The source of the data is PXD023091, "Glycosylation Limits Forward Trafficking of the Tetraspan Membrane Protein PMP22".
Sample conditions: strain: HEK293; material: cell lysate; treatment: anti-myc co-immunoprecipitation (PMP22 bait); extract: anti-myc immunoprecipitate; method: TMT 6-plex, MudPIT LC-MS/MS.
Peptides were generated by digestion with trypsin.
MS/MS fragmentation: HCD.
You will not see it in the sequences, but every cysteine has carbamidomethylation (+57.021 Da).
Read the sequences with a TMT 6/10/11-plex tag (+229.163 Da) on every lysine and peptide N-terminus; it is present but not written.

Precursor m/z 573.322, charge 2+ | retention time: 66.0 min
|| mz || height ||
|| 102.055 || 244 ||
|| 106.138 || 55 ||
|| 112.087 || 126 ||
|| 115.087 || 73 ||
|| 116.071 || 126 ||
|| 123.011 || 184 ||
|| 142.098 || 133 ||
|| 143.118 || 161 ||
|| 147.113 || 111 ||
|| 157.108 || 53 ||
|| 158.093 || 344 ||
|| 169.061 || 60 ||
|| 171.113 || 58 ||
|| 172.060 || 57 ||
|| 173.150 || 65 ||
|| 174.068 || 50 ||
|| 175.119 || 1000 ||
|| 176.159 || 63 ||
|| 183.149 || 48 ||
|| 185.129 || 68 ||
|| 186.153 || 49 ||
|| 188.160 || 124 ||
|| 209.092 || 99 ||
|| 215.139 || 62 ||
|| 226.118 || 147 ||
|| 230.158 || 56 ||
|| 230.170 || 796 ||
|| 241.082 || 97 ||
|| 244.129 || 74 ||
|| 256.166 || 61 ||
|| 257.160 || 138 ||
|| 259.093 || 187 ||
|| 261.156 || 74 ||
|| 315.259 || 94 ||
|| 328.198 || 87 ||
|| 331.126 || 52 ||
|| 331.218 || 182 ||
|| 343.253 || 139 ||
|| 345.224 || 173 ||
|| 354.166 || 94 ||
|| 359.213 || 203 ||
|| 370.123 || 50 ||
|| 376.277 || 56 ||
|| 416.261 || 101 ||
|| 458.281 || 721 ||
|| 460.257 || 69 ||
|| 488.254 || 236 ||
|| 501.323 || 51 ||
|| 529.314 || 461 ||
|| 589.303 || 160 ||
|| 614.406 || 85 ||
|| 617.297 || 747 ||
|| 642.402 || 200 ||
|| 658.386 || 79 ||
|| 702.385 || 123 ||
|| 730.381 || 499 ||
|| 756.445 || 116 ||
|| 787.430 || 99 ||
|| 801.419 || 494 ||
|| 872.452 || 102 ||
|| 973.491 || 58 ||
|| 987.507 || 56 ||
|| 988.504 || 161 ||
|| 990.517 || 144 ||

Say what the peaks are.
y1 (175.119), y3 (345.224), y4 (416.261), y6 (658.386), y7 (787.430), b1 (359.213), b2 (488.254), b3 (617.297), b4 (730.381), b5 (801.419), b6 (872.452), y1-H2O (157.108), y1-NH3 (158.093), y2-NH3 (257.160), y3-NH3 (328.198), a1 (331.218), a2 (460.257), a3 (589.303), a4 (702.385), int. AV-CO (143.118), int. AV (171.113), int. LA (185.129), int. EE-H2O (241.082), int. LAA (256.166), int. EE (259.093), E immonium (102.055), R-NH3 immonium (112.087), intact tag (230.170)

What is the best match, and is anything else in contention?
  EEELAAVR: 0.99

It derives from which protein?
Multiple myeloma tumor-associated protein 2 (MMTAG2, Q9BU76), residues 64 to 71.

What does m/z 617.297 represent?
m/z 617.297 is b3: the first 3 residues (EEE), charge 1+.

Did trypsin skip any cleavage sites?
Zero.